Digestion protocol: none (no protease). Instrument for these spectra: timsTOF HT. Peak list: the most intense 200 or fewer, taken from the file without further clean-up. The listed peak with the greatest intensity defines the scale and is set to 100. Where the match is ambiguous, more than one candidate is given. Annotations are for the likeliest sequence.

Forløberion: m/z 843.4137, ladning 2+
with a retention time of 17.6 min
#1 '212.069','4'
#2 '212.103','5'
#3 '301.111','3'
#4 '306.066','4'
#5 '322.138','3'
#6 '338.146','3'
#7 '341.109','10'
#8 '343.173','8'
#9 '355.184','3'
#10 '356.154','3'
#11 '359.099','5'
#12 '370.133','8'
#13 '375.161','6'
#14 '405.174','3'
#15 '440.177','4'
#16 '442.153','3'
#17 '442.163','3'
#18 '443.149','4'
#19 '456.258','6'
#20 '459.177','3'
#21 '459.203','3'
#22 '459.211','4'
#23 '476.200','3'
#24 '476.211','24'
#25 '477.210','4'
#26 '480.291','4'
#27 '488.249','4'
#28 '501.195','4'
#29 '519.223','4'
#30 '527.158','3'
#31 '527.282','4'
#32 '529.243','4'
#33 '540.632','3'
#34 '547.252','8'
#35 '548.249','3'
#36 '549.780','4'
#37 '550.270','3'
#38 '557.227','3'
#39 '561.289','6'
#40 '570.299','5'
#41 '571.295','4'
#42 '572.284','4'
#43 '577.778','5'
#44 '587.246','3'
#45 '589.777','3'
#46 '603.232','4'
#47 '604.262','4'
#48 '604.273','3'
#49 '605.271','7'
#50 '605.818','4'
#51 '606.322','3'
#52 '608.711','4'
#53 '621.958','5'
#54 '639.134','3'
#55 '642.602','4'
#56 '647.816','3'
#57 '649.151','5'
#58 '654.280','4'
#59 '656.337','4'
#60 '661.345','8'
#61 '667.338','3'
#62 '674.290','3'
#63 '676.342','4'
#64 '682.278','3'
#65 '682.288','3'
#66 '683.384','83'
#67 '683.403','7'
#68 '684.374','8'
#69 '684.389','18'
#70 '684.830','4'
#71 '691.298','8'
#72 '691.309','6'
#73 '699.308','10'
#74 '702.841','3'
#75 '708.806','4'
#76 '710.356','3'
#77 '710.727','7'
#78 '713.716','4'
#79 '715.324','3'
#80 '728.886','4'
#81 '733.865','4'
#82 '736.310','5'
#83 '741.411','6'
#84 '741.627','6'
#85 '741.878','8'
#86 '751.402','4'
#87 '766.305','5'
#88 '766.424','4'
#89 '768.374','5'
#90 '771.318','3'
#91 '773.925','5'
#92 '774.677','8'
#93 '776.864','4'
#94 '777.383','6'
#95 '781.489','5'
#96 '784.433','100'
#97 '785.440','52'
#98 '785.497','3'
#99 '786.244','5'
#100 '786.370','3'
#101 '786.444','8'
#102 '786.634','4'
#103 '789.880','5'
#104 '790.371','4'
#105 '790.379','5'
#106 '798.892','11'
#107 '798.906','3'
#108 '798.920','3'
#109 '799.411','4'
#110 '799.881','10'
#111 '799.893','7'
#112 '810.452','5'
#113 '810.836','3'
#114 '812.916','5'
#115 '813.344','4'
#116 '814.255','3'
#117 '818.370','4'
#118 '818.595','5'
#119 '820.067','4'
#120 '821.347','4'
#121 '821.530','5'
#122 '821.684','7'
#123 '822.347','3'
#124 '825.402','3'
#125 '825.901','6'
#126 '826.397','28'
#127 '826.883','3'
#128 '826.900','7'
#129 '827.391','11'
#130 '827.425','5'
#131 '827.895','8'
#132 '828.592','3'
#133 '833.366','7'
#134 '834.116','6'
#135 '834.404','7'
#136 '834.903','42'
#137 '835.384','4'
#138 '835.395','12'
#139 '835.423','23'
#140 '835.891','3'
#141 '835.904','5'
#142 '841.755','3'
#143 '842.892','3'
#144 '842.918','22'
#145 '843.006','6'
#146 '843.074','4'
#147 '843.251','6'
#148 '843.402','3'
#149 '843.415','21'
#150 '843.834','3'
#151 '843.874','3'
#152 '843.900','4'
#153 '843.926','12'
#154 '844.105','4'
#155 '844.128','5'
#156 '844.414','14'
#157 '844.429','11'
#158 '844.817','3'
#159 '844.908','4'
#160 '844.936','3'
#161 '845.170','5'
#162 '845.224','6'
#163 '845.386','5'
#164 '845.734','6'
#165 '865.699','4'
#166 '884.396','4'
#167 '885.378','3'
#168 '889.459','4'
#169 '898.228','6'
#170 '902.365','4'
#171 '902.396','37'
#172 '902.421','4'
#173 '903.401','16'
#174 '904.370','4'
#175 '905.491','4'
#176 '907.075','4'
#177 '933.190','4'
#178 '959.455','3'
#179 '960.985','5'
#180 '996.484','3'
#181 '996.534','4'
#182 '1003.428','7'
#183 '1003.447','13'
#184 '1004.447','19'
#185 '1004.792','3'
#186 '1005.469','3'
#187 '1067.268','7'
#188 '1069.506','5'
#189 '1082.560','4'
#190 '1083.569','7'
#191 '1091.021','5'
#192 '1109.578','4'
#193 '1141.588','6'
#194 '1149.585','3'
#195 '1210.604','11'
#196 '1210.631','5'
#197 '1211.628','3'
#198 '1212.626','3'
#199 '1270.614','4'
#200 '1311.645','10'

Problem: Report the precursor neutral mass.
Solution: It comes to 1684.813 Da, via (m/z − 1.00728) × 2.

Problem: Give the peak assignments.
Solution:
784.433 b7
683.384 b6
785.440 b7 M+1
834.903 prec-NH3²⁺
902.396 y10
476.211 y5
843.415 prec²⁺
684.389 b6 M+1
903.401 y10 M+1
1003.447 y11
798.892 b16²⁺
1311.645 b13
343.173 b3
547.252 y6
691.298 y8
741.878 b15²⁺
834.404 prec-H2O²⁺
456.258 b4
375.161 y4
561.289 b11-H2O²⁺
777.383 y16-NH3²⁺
789.880 b16-H2O²⁺
790.379 b16-H2O²⁺ M+1
570.299 b5
1210.631 b12
212.103 internal-PN
605.818 b12²⁺
604.262 y7
790.371 b16-NH3²⁺
884.396 y10-H2O
477.210 y5 M+1
1082.560 b10
676.342 b14-NH3²⁺
766.424 b7-H2O
529.243 y6-H2O
656.337 b13²⁺
885.378 y10-NH3
301.111 y3-NH3
356.154 internal-PNSG
1212.626 b12 M+2
1211.628 b12 M+1
606.322 b12²⁺ M+1
587.246 y7-NH3
647.816 b13-NH3²⁺
459.177 y5-NH3

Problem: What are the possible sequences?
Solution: DARLNITPNSGATGNNA [99%]

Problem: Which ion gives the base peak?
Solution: That's b7 at m/z 784.433, in other words the first 7 residues (DARLNIT), charge 1+.